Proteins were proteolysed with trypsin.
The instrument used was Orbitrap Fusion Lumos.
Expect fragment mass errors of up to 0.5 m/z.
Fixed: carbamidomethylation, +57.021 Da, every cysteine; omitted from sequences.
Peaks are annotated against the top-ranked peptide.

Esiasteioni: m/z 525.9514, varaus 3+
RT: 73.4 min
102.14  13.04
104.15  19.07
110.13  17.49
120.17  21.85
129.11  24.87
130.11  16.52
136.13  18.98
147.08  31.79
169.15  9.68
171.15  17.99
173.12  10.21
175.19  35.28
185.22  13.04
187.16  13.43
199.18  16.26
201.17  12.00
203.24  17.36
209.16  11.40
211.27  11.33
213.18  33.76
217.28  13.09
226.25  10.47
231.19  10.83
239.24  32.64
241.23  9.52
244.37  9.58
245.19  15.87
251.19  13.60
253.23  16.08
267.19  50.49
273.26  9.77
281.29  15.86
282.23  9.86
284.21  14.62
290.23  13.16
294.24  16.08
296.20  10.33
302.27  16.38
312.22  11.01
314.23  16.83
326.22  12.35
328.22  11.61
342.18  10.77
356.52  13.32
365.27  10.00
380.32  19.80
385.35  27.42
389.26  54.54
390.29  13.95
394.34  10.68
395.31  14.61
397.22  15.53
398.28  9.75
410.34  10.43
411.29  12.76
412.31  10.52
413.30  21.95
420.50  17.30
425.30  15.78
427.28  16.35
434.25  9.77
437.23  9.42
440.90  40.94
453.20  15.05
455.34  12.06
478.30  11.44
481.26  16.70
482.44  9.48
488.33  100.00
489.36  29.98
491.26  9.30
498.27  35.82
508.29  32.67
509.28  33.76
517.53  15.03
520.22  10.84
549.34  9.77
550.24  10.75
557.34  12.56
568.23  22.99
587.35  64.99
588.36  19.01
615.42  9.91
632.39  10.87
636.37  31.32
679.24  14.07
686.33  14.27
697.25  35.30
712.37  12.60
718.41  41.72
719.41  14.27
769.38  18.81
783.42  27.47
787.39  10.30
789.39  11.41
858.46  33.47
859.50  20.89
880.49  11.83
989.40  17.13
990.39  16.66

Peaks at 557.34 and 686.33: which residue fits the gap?
A residue mass of 129.04, that of glutamate (E), matches the observed gap of 128.99.

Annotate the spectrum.
104.15: imm M, 175.19: y1, 290.23: y2, 312.22: b3-17, 389.26: y3, 390.29: y3 iso1, 394.34: b7(2+), 395.31: y7(2+), 427.28: b4-17, 488.33: y4, 489.36: y4 iso1, 557.34: b5, 587.35: y5, 588.36: y5 iso1, 686.33: b6, 718.41: y6, 719.41: y6 iso1, 787.39: b7, 789.39: y7, 858.46: b8, 859.50: b8 iso1

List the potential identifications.
1. KLSDLETAMVVVDR 99%

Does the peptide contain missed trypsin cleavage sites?
1, after K1.

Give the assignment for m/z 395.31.
What appears at m/z 395.31 is y7(2+), namely the last 7 residues (AMVVVDR), charge 2+.